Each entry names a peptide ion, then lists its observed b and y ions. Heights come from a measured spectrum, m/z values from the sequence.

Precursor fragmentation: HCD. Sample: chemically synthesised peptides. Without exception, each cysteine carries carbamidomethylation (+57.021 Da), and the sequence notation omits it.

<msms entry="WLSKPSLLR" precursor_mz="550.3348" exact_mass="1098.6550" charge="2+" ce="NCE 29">
<mz_array>175.119 293.190 300.171 357.237 387.203 400.753 457.295 585.372 713.467 800.499 913.583</mz_array>
<intensity_array>9 4 20 4 9 11 12 84 12 100 12</intensity_array>
<label>"y1" "y5++" "b2" "y6++" "b3" "y7++" "y8++" "y5" "y6" "y7" "y8"</label>
</msms>

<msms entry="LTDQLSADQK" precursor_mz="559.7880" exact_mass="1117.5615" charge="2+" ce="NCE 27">
<mz_array>147.113 215.139 275.171 330.166 390.198 395.209 452.722 458.225 461.235 503.246 548.267 571.309 658.341 661.352 729.378 789.410 844.405 904.437 972.463 1005.485</mz_array>
<intensity_array>6 50 25 7 12 4 5 20 17 10 76 11 2 48 1 21 4 100 1 37</intensity_array>
<label>"y1" "b2" "y2" "b3" "y3" "y7++" "y8++" "b4" "y4" "y9++" "y5" "b5" "b6" "y6" "b7" "y7" "b8" "y8" "b9" "y9"</label>
</msms>

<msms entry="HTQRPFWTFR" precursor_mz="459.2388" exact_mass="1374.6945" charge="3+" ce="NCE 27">
<mz_array>175.119 239.114 262.140 305.161 322.187 423.235 427.221 477.241 505.272 523.274 527.765 569.301 601.299 609.314 619.825 620.326 756.383 853.436</mz_array>
<intensity_array>9 8 5 2 2 5 3 1 4 1 4 33 2 7 100 68 2 9</intensity_array>
<label>"y1" "b2" "b4++" "y4++" "y2" "y3" "y6++" "b7++" "y7++" "b4" "b8++" "y8++" "b9++" "y4" "y9++" "b5" "y5" "y6"</label>
</msms>

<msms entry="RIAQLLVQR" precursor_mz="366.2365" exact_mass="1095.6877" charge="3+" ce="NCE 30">
<mz_array>175.119 201.627 235.148 270.192 303.178 341.230 402.246 469.288 515.330 582.372 628.414 695.456</mz_array>
<intensity_array>24 3 7 9 31 32 100 89 60 45 14 5</intensity_array>
<label>"y1" "y3++" "b4++" "b2" "y2" "b3" "y3" "b4" "y4" "b5" "y5" "b6"</label>
</msms>

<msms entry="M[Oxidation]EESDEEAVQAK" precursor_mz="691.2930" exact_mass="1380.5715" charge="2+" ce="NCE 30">
<mz_array>147.113 218.150 277.085 346.208 406.128 445.277 493.160 516.314 608.187 645.357 737.229 774.399 866.272 889.426 937.309 976.458 1036.378 1105.501 1234.543</mz_array>
<intensity_array>12 31 65 46 51 25 6 30 8 28 4 28 5 36 10 100 4 68 15</intensity_array>
<label>"y1" "y2" "b2" "y3" "b3" "y4" "b4" "y5" "b5" "y6" "b6" "y7" "b7" "y8" "b8" "y9" "b9" "y10" "y11"</label>
</msms>